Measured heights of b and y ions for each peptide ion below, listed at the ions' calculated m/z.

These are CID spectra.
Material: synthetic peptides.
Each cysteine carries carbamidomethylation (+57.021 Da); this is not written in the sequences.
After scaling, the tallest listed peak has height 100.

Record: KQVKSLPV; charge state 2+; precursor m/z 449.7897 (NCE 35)
215.139 , 100 (y2)
257.161 , 4 (b2)
328.223 , 6 (y3)
356.229 , 9 (b3)
385.742 , 6 (y7++)
391.250 , 57 (b7++)
484.324 , 11 (b4)
543.350 , 13 (y5)
571.356 , 2 (b5)
642.419 , 31 (y6)
684.440 , 81 (b6)
770.477 , 63 (y7)
781.493 , 4 (b7)

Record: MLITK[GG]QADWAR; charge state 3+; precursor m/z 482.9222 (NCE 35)
175.119 , 2 (y1)
216.621 , 26 (y3++)
245.132 , 21 (b2)
246.156 , 5 (y2)
309.653 , 1 (y5++)
351.204 , 2 (b5++)
358.216 , 6 (b3)
373.683 , 2 (y6++)
415.234 , 3 (b6++)
432.235 , 9 (y3)
450.752 , 4 (b7++)
459.264 , 6 (b4)
494.752 , 7 (y7++)
508.266 , 4 (b8++)
545.275 , 37 (y8++)
547.262 , 14 (y4)
601.305 , 4 (b9++)
601.817 , 100 (y9++)
618.299 , 11 (y5)
658.359 , 35 (y10++)
701.401 , 2 (b5)
746.358 , 3 (y6)

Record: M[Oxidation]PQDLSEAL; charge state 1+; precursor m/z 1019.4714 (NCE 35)
373.154 , 5 (b3)
488.181 , 15 (b4)
532.298 , 2 (y5)
601.265 , 49 (b5)
647.325 , 3 (y6)
688.297 , 14 (b6)
775.383 , 16 (y7)
817.340 , 54 (b7)
872.436 , 4 (y8)
888.377 , 100 (b8)

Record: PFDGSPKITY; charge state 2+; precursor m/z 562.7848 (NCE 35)
182.081 , 27 (y1)
245.128 , 17 (b2)
283.129 , 18 (y2)
360.155 , 19 (b3)
396.213 , 3 (y3)
417.177 , 4 (b4)
421.724 , 4 (b8++)
440.724 , 11 (y8++)
472.248 , 100 (b9++)
504.209 , 16 (b5)
514.258 , 7 (y9++)
524.308 , 4 (y4)
601.262 , 3 (b6)
621.361 , 28 (y5)
708.393 , 5 (y6)
729.357 , 9 (b7)
765.414 , 15 (y7)
842.441 , 19 (b8)
880.441 , 65 (y8)
943.488 , 63 (b9)
1027.510 , 12 (y9)